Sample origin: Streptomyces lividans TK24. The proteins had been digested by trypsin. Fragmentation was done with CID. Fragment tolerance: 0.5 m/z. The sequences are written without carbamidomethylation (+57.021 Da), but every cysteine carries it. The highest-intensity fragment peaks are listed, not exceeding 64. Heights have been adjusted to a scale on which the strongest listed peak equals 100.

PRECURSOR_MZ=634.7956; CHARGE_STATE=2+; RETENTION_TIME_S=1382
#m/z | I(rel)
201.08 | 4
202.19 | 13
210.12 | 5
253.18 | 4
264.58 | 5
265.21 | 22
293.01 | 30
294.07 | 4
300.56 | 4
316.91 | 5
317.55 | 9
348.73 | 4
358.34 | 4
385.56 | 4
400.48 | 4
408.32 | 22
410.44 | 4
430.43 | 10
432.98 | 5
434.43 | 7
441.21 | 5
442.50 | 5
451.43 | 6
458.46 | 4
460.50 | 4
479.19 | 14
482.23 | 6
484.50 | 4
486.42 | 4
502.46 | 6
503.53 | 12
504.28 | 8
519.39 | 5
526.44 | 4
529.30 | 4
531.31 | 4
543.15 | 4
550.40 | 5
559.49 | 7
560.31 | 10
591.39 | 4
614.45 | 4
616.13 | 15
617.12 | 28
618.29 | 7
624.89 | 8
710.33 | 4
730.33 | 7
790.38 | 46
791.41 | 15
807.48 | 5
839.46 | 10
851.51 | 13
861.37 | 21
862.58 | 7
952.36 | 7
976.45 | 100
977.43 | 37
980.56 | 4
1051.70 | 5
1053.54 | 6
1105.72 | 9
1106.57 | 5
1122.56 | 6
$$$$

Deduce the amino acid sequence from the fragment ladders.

The precursor has m/z 634.7956 and charge 2+, which gives a neutral mass of 1267.577 Da.

In the y series, reading runs from the C-terminus and begins at water plus a proton (19.018):
y? 430.43: +411.41 = a gap that this step does not resolve
y? 559.49: +129.06 = E
y? 790.38: +230.89 = a gap that may be A + C(+57.02) (this step gives no order)
y? 861.37: +70.99 = A
y? 976.45: +115.08 = D
y? 1105.72: +129.27 = E
What is left from the last y ion to MH+: 162.86 = Y

b-ion ladder, read starting at the N-terminus, from a single proton (1.007):
b2 293.01: +292.00 = a gap that may be E + Y (this step gives no order)
b3 408.32: +115.31 = D
b4 479.19: +70.87 = A
b6 710.33: +231.14 = a gap that may be A + C(+57.02) (this step gives no order)
b7 839.46: +129.13 = E
b8 952.36: +112.90 = L/I
b10 1122.56: +170.20 = a gap that may be A + V, or G + L/I (this step gives no order)
Last b ion to MH+ minus water: 128.01 = K/Q

These steps get as far as YEDA[gap 231.14]EL[gap 170.20](K/Q), leaving the gaps open. Each L may be isoleucine.

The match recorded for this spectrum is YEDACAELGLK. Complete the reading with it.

C[+57.0215]A weighs 231.068, for the gap of 231.14.
GL weighs 170.106, for the gap of 170.20.
Its calculated mass is 1267.575 Da, and the precursor gives 1267.577.

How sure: confident, 99%
Fragment assignments: y9 = 976.45; y7 = 790.38; y9 iso1 = 977.43; b2 = 293.01; b3 = 408.32; a2 = 265.21; y8 = 861.37; y7 iso1 = 791.41; b4 = 479.19; b7 = 839.46; y4 = 430.43; y10 = 1105.72; b8 = 952.36; y5 = 559.49; b10 = 1122.56; y10 iso1 = 1106.57; b6 = 710.33